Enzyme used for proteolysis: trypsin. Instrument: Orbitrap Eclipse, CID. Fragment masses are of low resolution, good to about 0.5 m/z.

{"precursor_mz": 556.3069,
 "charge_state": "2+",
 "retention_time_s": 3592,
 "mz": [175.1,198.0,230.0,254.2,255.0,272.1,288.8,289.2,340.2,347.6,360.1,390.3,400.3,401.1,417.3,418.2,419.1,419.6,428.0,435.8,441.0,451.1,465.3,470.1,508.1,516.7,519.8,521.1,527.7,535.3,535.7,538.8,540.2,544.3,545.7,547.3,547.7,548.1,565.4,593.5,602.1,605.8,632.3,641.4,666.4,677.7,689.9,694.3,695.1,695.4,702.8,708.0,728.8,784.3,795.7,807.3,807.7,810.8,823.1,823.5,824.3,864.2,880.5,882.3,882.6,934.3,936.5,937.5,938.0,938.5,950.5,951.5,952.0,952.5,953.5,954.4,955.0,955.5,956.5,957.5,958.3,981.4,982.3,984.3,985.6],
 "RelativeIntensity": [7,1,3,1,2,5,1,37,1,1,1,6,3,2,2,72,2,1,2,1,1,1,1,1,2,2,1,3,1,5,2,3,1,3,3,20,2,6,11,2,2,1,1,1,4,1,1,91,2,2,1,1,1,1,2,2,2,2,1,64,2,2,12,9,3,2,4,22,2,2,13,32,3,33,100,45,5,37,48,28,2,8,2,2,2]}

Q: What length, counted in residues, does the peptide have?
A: Residue count: 7.

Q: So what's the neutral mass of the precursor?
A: 1110.599 Da, which is the difference m/z − 1.00728 multiplied by 2.

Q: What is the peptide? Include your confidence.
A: {"(tmtpro)-IFEEGGR": 0.99}

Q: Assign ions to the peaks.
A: y1 at 175.1 | y3 at 289.2 | y4 at 418.2 | y6 at 694.3 | b2 at 565.4 | b4 at 823.5 | b5 at 880.5 | b6 at 937.5 | y3-NH3 at 272.1 | y4-H2O at 400.3 | a1 at 390.3 | a3 at 666.4 | y4 13C at 419.1

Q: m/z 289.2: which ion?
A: The m/z 289.2 peak is y3, meaning the last 3 residues (GGR), charge 1+.

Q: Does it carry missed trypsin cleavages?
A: Zero missed sites.

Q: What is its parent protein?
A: cAMP-binding proteins-catabolite gene activator and regulatory subunit of cAMP-dependent protein kinase (KY5_7547, A0A291QM98), residues 34 to 40.